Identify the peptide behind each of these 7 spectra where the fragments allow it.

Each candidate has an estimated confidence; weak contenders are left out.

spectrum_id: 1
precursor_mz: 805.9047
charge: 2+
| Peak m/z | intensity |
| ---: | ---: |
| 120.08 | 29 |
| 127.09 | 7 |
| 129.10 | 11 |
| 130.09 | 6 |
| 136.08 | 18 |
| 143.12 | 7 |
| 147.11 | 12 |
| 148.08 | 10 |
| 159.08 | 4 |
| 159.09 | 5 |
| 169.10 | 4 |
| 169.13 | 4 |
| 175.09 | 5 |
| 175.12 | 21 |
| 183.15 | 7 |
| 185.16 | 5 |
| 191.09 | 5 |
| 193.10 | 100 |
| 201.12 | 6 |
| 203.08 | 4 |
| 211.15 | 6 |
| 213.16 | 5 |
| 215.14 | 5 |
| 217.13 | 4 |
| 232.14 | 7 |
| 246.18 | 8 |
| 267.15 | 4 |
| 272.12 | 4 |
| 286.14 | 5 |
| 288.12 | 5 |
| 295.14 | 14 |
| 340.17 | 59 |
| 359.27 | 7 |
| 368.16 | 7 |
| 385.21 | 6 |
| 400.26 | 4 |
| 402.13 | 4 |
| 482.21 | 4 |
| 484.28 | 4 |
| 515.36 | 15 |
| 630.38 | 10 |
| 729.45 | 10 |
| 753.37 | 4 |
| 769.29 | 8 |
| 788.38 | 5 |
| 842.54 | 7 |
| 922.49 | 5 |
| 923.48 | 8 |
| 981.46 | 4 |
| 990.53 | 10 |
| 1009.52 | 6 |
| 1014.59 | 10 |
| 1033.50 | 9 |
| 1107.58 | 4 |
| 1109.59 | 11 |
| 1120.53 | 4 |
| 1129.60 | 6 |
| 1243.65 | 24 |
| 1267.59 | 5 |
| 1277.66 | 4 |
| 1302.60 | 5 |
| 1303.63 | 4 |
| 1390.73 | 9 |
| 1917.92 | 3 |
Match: (+57.02)-YFNDGDIVDGVIVK
Reliability: probable, 85%
Precursor mass error: -2.4 ppm
Bonds covered: 11 of 13
Source protein: S1 motif domain-containing protein (SRIMR7_31195, A0ABY3Z946)
Position in protein: 35-48
Observed mass: 1609.795 Da
Identified fragments: 147.11 [y(1)], 246.18 [y(2)], 359.27 [y(3)], 515.36 [y(5)], 630.38 [y(6)], 729.45 [y(7)], 842.54 [y(8)], 1014.59 [y(10)], 1129.60 [y(11)], 1243.65 [y(12)], 1390.73 [y(13)], 368.16 [b(2)], 482.21 [b(3)], 769.29 [b(6)], 129.10 [y(1)-H2O], 130.09 [y(1)-NH3], 193.10 [a(1)], 340.17 [a(2)], 185.16 [internal IV-CO], 213.16 [internal IV], 272.12 [internal VDG], 286.14 [internal GDI], 385.21 [internal GDIV], 402.13 [internal NDGD], 120.08 [imm F], 136.08 [imm Y]

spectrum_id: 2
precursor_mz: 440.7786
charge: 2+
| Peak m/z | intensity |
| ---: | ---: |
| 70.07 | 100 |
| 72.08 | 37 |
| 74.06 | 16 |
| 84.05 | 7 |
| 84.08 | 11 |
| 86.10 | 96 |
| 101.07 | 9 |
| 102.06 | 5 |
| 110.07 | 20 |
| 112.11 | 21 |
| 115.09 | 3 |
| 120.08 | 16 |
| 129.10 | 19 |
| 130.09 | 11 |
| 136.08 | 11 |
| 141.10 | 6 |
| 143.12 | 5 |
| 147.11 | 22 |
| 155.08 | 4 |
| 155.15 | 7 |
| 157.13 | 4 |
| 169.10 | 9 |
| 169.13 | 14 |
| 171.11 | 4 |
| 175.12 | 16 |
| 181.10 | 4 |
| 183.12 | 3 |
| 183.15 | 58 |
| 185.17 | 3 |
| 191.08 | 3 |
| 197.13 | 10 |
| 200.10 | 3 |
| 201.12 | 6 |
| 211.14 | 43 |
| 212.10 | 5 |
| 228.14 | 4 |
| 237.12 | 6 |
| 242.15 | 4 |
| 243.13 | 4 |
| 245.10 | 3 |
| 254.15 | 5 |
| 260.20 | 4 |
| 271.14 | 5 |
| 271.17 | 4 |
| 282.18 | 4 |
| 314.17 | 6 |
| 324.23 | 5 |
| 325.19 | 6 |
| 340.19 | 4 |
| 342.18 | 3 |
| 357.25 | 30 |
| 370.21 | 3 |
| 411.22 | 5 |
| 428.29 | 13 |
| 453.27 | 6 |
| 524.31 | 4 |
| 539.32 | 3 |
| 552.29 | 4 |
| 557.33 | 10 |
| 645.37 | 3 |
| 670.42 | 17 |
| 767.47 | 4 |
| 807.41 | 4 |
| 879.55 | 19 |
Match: (+26.02)-LALEAPLK
Reliability: uncertain, 60%
Observed mass: 879.543 Da
Identified fragments: 147.11 [y(1)], 260.20 [y(2)], 357.25 [y(3)], 428.29 [y(4)], 557.33 [y(5)], 670.42 [y(6)], 211.14 [b(2)], 324.23 [b(3)], 453.27 [b(4)], 524.31 [b(5)], 129.10 [y(1)-H2O], 130.09 [y(1)-NH3], 539.32 [y(5)-H2O], 112.11 [a(1)], 183.15 [a(2)], 141.10 [internal AP-CO], 169.10 [internal AP], 243.13 [internal LE], 282.18 [internal APL], 314.17 [internal ALE], 411.22 [internal LEAP], 70.07 [imm P], 84.05 [imm E-H2O], 84.08 [imm K-NH3], 86.10 [imm L/I], 102.06 [imm E]

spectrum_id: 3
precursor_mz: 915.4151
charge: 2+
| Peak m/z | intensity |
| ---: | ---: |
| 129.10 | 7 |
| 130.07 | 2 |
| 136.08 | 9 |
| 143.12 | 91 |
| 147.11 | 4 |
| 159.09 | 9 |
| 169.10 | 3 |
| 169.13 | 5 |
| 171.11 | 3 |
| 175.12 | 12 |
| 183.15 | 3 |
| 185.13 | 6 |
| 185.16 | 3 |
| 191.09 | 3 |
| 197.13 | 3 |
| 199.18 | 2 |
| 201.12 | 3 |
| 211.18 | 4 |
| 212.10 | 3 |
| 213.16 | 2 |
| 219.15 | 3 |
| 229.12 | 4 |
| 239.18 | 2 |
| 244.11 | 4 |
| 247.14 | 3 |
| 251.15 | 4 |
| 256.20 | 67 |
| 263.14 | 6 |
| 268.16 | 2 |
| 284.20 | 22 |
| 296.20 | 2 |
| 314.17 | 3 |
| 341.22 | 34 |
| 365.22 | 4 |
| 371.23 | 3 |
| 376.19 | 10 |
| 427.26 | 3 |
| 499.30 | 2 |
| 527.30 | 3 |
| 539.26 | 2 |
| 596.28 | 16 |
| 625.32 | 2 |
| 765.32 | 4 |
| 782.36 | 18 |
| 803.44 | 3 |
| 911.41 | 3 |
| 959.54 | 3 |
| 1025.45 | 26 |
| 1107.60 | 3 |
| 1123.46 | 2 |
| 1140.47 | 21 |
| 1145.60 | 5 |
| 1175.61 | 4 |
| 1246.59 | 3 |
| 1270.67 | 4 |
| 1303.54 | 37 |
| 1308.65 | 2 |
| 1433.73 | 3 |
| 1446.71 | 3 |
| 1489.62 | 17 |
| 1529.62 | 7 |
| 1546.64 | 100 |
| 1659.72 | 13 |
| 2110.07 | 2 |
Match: (+57.02)-IIGWYDNEWGYSNR
Reliability: probable, 85%
Precursor mass error: -0.7 ppm
Bonds covered: 12 of 13
Source protein: Glyceraldehyde-3-phosphate dehydrogenase 2 (gap2, A0ABY3Z951)
Position in protein: 309-322
Observed mass: 1828.816 Da
Identified fragments: 175.12 [y(1)], 376.19 [y(3)], 539.26 [y(4)], 596.28 [y(5)], 782.36 [y(6)], 911.41 [y(7)], 1025.45 [y(8)], 1140.47 [y(9)], 1303.54 [y(10)], 1489.62 [y(11)], 1546.64 [y(12)], 1659.72 [y(13)], 171.11 [b(1)], 284.20 [b(2)], 341.22 [b(3)], 527.30 [b(4)], 1529.62 [y(12)-NH3], 143.12 [a(1)], 256.20 [a(2)], 499.30 [a(4)], 244.11 [internal GW], 136.08 [imm Y], 159.09 [imm W]

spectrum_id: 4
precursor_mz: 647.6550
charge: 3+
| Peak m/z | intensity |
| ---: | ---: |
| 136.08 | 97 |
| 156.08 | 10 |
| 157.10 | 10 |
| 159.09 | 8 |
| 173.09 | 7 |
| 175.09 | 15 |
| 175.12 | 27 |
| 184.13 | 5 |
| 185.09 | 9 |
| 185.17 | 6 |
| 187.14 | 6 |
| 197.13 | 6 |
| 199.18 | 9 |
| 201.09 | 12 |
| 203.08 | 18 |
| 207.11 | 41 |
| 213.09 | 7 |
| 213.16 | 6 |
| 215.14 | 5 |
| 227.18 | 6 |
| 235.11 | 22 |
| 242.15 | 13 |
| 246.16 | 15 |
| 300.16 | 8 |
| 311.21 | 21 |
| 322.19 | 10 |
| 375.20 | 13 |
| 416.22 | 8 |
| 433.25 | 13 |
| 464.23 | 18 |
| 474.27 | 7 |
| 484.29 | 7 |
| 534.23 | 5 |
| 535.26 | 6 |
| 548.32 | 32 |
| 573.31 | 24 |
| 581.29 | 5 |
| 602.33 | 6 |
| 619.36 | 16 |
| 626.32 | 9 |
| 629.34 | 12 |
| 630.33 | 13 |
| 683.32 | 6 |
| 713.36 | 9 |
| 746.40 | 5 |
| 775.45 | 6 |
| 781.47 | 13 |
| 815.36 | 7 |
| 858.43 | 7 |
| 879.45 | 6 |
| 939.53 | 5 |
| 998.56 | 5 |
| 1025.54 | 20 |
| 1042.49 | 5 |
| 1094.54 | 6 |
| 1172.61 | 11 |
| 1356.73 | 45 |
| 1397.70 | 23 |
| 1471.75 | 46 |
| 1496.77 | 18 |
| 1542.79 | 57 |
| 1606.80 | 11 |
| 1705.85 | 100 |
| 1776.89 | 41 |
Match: YAYADALLQVGREDEAR via the M+1 peak
Reliability: secure, 99%
Bonds covered: 9 of 16
Source protein: Tetratricopeptide repeat protein (SRIMR7_32180, A0ABY3Z947)
Position in protein: 591-607
Observed mass: 1939.943 Da (M+1 peak)
Identified fragments: 175.12 [y(1)], 246.16 [y(2)], 375.20 [y(3)], 1172.61 [y(10)], 1356.73 [y(12)], 1471.75 [y(13)], 1542.79 [y(14)], 1705.85 [y(15)], 1776.89 [y(16)], 235.11 [b(2)], 815.36 [y(7)-NH3], 1042.49 [y(9)-NH3], 207.11 [a(2)], 157.10 [internal VG], 173.09 [internal EA-CO], 199.18 [internal LL-CO], 201.09 [internal EA], 227.18 [internal LL], 242.15 [internal LQ], 300.16 [internal DAL], 136.08 [imm Y]

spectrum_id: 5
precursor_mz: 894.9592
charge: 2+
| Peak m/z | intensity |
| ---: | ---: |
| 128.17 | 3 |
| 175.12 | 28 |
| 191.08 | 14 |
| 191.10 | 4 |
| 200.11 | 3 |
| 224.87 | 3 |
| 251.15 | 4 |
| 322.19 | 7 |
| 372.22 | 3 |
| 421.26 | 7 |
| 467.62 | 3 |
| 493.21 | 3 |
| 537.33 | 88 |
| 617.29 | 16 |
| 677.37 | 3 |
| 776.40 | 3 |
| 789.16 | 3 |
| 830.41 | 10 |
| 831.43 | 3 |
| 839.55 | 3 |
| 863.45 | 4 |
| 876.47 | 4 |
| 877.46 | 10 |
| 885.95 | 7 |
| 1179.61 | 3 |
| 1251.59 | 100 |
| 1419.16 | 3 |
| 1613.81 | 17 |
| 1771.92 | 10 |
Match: IHAVLGC(+57.02)GGDRDPHKR via the M+1 peak
Reliability: probable, 90%
Bonds covered: 5 of 15
Source protein: UDP-N-acetylmuramoyl-L-alanyl-D-glutamate--2,6-diaminopimelate ligase (murE, A0ABY3ZAI1)
Position in protein: 441-456
Observed mass: 1787.904 Da (M+1 peak)
Identified fragments: 175.12 [y(1)], 537.33 [y(4)], 251.15 [b(2)], 322.19 [b(3)], 421.26 [b(4)], 1251.59 [b(12)], 1613.81 [b(15)], 885.95 [parent-NH3++]

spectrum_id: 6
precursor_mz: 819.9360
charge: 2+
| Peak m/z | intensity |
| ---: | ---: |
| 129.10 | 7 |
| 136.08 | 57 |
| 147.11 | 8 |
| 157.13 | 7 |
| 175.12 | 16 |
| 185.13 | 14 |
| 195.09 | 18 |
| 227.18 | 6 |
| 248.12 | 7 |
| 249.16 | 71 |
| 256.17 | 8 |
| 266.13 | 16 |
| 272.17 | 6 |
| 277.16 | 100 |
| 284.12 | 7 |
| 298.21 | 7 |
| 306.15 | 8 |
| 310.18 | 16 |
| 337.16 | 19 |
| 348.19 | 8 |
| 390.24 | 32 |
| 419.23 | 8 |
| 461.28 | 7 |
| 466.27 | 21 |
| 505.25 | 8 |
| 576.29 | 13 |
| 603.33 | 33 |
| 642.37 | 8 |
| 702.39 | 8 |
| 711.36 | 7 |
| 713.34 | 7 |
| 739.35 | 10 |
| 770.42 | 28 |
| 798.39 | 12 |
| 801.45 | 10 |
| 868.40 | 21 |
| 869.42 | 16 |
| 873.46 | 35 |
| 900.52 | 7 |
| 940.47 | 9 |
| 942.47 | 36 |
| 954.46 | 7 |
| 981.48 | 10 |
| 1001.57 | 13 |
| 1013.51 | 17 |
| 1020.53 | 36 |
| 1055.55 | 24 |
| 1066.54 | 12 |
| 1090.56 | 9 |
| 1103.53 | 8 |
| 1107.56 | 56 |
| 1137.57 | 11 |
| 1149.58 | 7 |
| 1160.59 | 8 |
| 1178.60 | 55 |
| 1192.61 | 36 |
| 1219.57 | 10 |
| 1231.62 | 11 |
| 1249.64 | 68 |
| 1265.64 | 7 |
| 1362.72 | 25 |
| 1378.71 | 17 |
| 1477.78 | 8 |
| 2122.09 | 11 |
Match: YLLAASFGNVHGVYK
Reliability: secure, 99%
Precursor mass error: +0.5 ppm
Bonds covered: 11 of 14
Source protein: Fructose-bisphosphate aldolase (fba2, A0ABY3Z4Z8)
Position in protein: 202-216
Observed mass: 1637.857 Da
Identified fragments: 147.11 [y(1)], 310.18 [y(2)], 466.27 [y(4)], 603.33 [y(5)], 702.39 [y(6)], 873.46 [y(8)], 1020.53 [y(9)], 1107.56 [y(10)], 1178.60 [y(11)], 1249.64 [y(12)], 1362.72 [y(13)], 277.16 [b(2)], 390.24 [b(3)], 461.28 [b(4)], 129.10 [y(1)-H2O], 1160.59 [y(11)-H2O], 1231.62 [y(12)-H2O], 249.16 [a(2)], 157.13 [internal LA-CO], 185.13 [internal LA], 195.09 [internal HG], 227.18 [internal LL], 256.17 [internal LAA], 298.21 [internal LLA], 306.15 [internal ASF], 136.08 [imm Y]

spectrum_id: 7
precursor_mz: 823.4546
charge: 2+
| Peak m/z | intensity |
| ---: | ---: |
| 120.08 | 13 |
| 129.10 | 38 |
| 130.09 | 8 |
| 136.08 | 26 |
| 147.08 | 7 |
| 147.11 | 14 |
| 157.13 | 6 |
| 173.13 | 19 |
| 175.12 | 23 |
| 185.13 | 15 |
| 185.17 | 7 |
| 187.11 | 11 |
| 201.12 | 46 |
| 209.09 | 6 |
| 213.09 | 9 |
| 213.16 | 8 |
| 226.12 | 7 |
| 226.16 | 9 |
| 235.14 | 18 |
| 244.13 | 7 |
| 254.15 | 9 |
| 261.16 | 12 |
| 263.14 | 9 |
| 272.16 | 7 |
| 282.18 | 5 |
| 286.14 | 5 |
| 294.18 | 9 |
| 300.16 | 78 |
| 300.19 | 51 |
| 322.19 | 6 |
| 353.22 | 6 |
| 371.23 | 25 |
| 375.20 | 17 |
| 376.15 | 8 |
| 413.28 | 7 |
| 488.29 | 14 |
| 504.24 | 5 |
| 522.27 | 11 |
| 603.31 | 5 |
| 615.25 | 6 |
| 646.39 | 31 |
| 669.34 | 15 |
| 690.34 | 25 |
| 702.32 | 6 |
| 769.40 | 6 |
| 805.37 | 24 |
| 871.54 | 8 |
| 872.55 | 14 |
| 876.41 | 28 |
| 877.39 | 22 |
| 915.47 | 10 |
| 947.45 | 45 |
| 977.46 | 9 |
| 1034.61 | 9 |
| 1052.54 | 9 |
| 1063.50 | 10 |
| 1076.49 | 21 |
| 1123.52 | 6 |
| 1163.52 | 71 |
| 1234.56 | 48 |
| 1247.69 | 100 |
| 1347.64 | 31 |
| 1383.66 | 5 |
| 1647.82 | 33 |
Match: IADVPDYPKPGVVFK via the M+1 peak
Reliability: secure, 99%
Bonds covered: 7 of 14
Source protein: Adenine phosphoribosyltransferase (apt2, A0ABY3ZBQ9)
Position in protein: 15-29
Observed mass: 1644.895 Da (M+1 peak)
Identified fragments: 147.11 [y(1)], 294.18 [y(2)], 646.39 [y(6)], 871.54 [y(8)], 1034.61 [y(9)], 185.13 [b(2)], 300.16 [b(3)], 129.10 [y(1)-H2O], 130.09 [y(1)-NH3], 157.13 [a(2)], 272.16 [a(3)], 120.08 [imm F], 136.08 [imm Y], 872.55 [y(8) 13C]

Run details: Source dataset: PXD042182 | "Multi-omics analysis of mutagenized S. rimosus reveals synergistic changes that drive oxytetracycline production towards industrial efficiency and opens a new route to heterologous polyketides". Species sampled: Streptomyces rimosus subsp. rimosus. The enzyme used for digestion was trypsin. The data come from Q Exactive HF. Fragment peaks have been charge-reduced to 1+ wherever their charge could be determined.